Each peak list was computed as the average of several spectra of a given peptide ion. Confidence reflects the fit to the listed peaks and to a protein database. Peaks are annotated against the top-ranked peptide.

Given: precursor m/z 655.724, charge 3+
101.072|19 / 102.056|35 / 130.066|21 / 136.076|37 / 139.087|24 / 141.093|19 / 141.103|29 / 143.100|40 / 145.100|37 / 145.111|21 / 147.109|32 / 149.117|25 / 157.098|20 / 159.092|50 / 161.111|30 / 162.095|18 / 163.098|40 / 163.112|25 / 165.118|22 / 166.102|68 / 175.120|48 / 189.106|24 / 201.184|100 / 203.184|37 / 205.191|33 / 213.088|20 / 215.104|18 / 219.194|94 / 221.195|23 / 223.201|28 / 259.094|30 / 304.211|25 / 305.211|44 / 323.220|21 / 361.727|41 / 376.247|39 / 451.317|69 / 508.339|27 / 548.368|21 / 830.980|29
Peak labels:
| m/z | ion |
|---|---|
| 451.317 | y1 |
| 305.211 | tag ion |
| 361.727 | y3(2+) |
| 376.247 | b1 |
| 102.056 | imm E |
| 304.211 | y2(2+) |
| 101.072 | imm Q |
First choice: [+304.2054]-AQGIEVLLDDRK[+304.2054]
Estimated confidence: 90%
Alternative assignments: nothing close
Modified residues: an iTRAQ 8-plex tag on the N-terminus and an iTRAQ 8-plex tag on K12 | Chemical formula: C72[13C]14H149N23[15N]2O26 | Calculated mass: 1964.1516 Da | Explained intensity: 20% | Taxon: Escherichia coli | Residues the ladder does not order: Q2-D9

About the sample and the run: Organism(s): Escherichia coli. For these spectra the fragmentation method was HCD.